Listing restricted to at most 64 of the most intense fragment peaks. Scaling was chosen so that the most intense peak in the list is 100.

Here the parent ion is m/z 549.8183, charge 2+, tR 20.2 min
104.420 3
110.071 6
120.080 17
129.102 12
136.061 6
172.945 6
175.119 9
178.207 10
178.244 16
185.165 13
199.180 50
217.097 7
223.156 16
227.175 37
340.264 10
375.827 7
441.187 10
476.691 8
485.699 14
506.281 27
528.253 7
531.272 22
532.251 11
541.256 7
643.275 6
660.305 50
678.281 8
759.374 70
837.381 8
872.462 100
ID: LIIVENNQR (99%)
PTMs: none | Calculated mass: 1097.6193 Da | Mass error: +2.5 ppm | Cleavages seen: 4 of 8 | Order not shown by the fragments: E5-Q8
Ion assignments: 175.119 = y1, 199.180 = a2, 227.175 = b2, 643.275 = y5-NH3, 660.305 = y5, 759.374 = y6, 872.462 = y7

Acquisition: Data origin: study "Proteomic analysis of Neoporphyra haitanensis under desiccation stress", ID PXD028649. The specimen is from Pyropia haitanensis. The sample: material: thalli; treatment: desiccation to 5% relative water content. Enzymatic digestion was performed using trypsin. MS2 spectra: HCD, acquired on Orbitrap Fusion Lumos.